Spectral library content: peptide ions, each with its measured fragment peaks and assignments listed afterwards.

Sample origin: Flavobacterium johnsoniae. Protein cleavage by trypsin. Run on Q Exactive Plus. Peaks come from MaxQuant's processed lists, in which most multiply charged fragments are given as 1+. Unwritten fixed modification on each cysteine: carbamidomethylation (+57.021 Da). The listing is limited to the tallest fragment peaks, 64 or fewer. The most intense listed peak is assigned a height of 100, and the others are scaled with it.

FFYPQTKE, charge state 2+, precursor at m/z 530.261
[74.061]=3 = Imm-T,
[84.045]=6 = Imm-E-H2O,
[84.081]=15 = Imm-K-NH3,
[86.097]=34,
[87.056]=1,
[88.040]=2,
[101.071]=7 = Imm-Q,
[102.055]=4 = Imm-E,
[102.092]=2,
[110.071]=3,
[112.087]=2,
[120.081]=100 = Imm-F,
[128.107]=2,
[129.102]=30,
[130.086]=4,
[136.075]=33 = Imm-Y,
[138.091]=3,
[143.118]=7,
[147.113]=5,
[148.061]=1 = y1,
[156.113]=1,
[158.092]=3,
[175.119]=22,
[187.144]=10,
[207.112]=2,
[212.141]=2 = internal TK-H2O,
[215.139]=5,
[226.118]=10 = internal PQ,
[230.113]=1 = internal QT,
[230.150]=7 = internal TK,
[233.128]=2,
[235.107]=2,
[240.135]=1,
[243.134]=5,
[267.149]=68 = a2,
[271.176]=12,
[276.157]=3 = y2,
[283.143]=4,
[288.202]=2,
[295.143]=33 = b2,
[301.660]=5 = y5(2+),
[309.154]=1 = internal PQT-H2O,
[327.165]=5 = internal PQT,
[359.191]=1 = y3-H2O,
[371.164]=1,
[377.203]=12 = y3,
[383.193]=2 = y6(2+),
[389.180]=2 = internal YPQ,
[401.288]=5,
[413.696]=2,
[455.260]=4 = internal PQTK,
[488.233]=3 = y4-NH3,
[490.233]=2 = internal YPQT,
[505.264]=3 = y4,
[512.318]=12,
[513.305]=5,
[567.281]=3,
[602.313]=50 = y5,
[618.324]=2,
[747.368]=4 = y6-H2O,
[765.376]=26 = y6,
[804.192]=2,
[826.400]=2,
[912.454]=2 = b7
Confidence in the match: near certain

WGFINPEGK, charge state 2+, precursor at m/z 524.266
[74.061]=6,
[84.045]=6 = Imm-E-H2O,
[84.081]=26 = Imm-K-NH3,
[86.097]=100 = Imm-L/I,
[87.056]=7 = Imm-N,
[88.040]=4,
[91.058]=8,
[93.055]=5,
[97.745]=9,
[101.071]=7,
[102.055]=4 = Imm-E,
[110.071]=14,
[120.081]=27 = Imm-F,
[129.102]=37 = y1-H2O,
[130.086]=7 = y1-NH3,
[136.075]=37,
[138.091]=3,
[143.118]=27,
[147.113]=12 = y1,
[149.045]=8,
[151.042]=5,
[159.092]=19 = Imm-W,
[167.055]=17,
[169.052]=15,
[170.059]=17,
[171.112]=7,
[175.120]=4,
[183.113]=5,
[187.145]=5,
[201.124]=6,
[204.134]=11 = y2,
[207.111]=3,
[215.139]=4,
[223.064]=3,
[224.064]=4,
[244.107]=7 = b2,
[283.049]=11,
[299.062]=12,
[300.062]=14,
[301.060]=43,
[302.057]=84,
[341.192]=4,
[346.975]=14,
[348.971]=7,
[349.971]=7,
[362.030]=3,
[363.023]=7,
[374.151]=5,
[418.033]=12,
[420.033]=7,
[430.228]=14 = y4,
[515.749]=5 = precursor-NH3(2+),
[519.250]=3,
[544.272]=8 = y5,
[569.250]=5,
[590.313]=3,
[657.350]=7 = y6,
[680.286]=4,
[697.306]=3,
[737.496]=3,
[758.418]=4,
[804.423]=4 = y7,
[861.444]=7 = y8,
[876.031]=3
Confidence in the match: near certain

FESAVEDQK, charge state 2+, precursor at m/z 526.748
[84.045]=4 = Imm-E-H2O,
[84.081]=8 = Imm-K-NH3,
[86.097]=3,
[101.071]=2 = Imm-Q,
[102.055]=6 = Imm-E,
[108.629]=1,
[118.314]=1,
[120.081]=100 = Imm-F,
[129.102]=12 = y1-H2O,
[130.086]=2 = y1-NH3,
[131.081]=2 = internal SA-CO,
[133.076]=1,
[136.075]=3,
[141.101]=1,
[147.113]=8 = y1,
[159.076]=2 = internal SA,
[171.113]=1 = internal AV,
[178.053]=2,
[186.091]=8,
[186.107]=1,
[229.119]=2 = internal VE,
[231.112]=3,
[239.124]=1,
[240.134]=2,
[244.093]=3 = internal DQ,
[249.123]=56 = a2,
[257.160]=7 = y2-H2O,
[258.144]=17 = y2-NH3,
[275.170]=11 = y2,
[277.118]=27 = b2,
[341.182]=3,
[344.146]=3 = internal VED,
[346.140]=3 = b3-H2O,
[368.474]=1,
[369.178]=1,
[390.198]=10 = y3,
[419.925]=1,
[481.127]=1,
[484.203]=1,
[498.231]=1,
[501.228]=3 = y4-H2O,
[502.215]=3 = y4-NH3,
[519.240]=12 = y4,
[538.830]=1,
[548.980]=1,
[564.656]=1,
[618.310]=10 = y5,
[662.310]=1,
[689.345]=8 = y6,
[776.377]=59 = y7,
[887.400]=4,
[905.416]=5 = y8,
[946.863]=1,
[1080.748]=1
Confidence in the match: near certain

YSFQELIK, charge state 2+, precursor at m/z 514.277
[72.081]=9,
[74.061]=2,
[84.045]=5 = Imm-E-H2O,
[84.081]=6 = Imm-K-NH3,
[86.097]=25 = Imm-L/I,
[88.040]=2,
[91.055]=2,
[101.071]=4 = Imm-Q,
[102.055]=2 = Imm-E,
[110.071]=2,
[119.049]=3,
[120.081]=25 = Imm-F,
[129.102]=9 = y1-H2O,
[130.086]=6 = y1-NH3,
[136.076]=100 = Imm-Y,
[143.118]=6,
[145.097]=3,
[147.044]=1,
[147.113]=13 = y1,
[155.081]=1,
[165.101]=2,
[171.113]=1,
[175.086]=2,
[175.118]=1,
[178.086]=8,
[199.180]=1,
[207.113]=2,
[223.107]=25 = a2,
[230.112]=2 = internal QE-CO,
[233.092]=2 = b2-H2O,
[243.134]=2 = internal EL,
[251.102]=10 = b2,
[258.108]=5 = internal QE,
[260.196]=4 = y2,
[276.134]=4 = internal FQ,
[284.197]=1,
[329.192]=4,
[338.698]=1,
[354.168]=1,
[356.218]=1 = internal ELI,
[363.164]=1 = internal SFQ,
[371.192]=4 = internal QEL,
[373.282]=4 = y3,
[389.229]=2 = y6(2+),
[405.176]=7 = internal FQE,
[463.214]=2,
[473.760]=2,
[492.207]=5 = internal SFQE,
[502.326]=7 = y4,
[518.262]=7 = internal FQEL,
[549.278]=2,
[587.287]=2,
[605.291]=3,
[612.373]=2 = y5-H2O,
[613.356]=3 = y5-NH3,
[616.257]=2,
[630.383]=6 = y5,
[631.369]=2,
[633.315]=3,
[746.403]=1,
[777.450]=28 = y6,
[846.474]=1 = y7-H2O,
[864.483]=31 = y7
Confidence in the match: near certain